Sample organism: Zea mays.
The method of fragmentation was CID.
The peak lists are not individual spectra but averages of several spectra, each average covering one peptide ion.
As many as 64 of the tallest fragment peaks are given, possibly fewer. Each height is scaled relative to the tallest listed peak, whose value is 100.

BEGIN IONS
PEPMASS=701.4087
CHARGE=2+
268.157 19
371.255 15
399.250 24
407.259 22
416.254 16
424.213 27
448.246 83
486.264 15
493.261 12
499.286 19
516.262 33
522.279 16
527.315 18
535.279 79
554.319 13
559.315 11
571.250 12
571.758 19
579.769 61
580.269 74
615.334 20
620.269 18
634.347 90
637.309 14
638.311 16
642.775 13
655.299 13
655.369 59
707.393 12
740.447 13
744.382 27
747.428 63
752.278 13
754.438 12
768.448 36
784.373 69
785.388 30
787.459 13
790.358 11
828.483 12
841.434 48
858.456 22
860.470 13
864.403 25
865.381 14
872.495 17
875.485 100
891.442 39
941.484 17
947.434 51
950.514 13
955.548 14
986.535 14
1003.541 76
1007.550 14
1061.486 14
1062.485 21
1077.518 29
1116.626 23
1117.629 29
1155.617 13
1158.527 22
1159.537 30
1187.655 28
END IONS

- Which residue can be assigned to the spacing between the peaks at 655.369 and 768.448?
  The difference is 113.079, which corresponds to leucine or isoleucine (L/I), residue mass 113.084.

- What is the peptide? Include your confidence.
  ITALQQLVSPFGK
Confidence in the match: 99%

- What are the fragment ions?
  875.485 y8, 634.347 y6, 448.246 y4, 535.279 y5, 1003.541 y9, 747.428 y7, 655.369 b6, 768.448 b7, 1117.629 y10 M+1, 1187.655 y11, 399.250 b4, 1116.626 y10, 858.456 y8-NH3, 268.157 b3-H2O, 527.315 b5, 371.255 a4, 740.447 a7, 493.261 y9-H2O++

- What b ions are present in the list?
  b4, b5, b6 and b7.

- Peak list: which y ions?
  y4, y5, y6, y7, y8, y9, y10 and y11.